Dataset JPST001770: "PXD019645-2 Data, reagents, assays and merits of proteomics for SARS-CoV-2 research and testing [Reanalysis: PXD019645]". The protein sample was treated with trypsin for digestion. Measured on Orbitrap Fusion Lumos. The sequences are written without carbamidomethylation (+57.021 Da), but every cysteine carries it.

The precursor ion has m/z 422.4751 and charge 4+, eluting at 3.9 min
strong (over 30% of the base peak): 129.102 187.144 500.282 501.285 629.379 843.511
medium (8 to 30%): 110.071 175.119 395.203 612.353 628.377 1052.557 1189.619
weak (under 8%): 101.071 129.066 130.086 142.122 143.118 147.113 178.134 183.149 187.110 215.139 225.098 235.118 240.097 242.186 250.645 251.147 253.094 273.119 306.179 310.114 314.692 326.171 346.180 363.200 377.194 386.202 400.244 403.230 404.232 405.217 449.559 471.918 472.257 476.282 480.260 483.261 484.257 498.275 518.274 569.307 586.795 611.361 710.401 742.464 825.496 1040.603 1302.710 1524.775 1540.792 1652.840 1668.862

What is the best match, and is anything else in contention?
QQQLHGERPHLTSR
Assignment confidence: 0.99

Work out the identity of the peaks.
ion	m/z
y1	175.119
y3	363.200
y4	476.282
y6	710.401
y9	1052.557
y10	1189.619
y11	1302.710
b4	498.275
y9-NH3 2+	518.274
y10-NH3 2+	586.795
y13-H2O	1540.792
b2-NH3	240.097
b4-H2O	480.260
a1	101.071
immonium H	110.071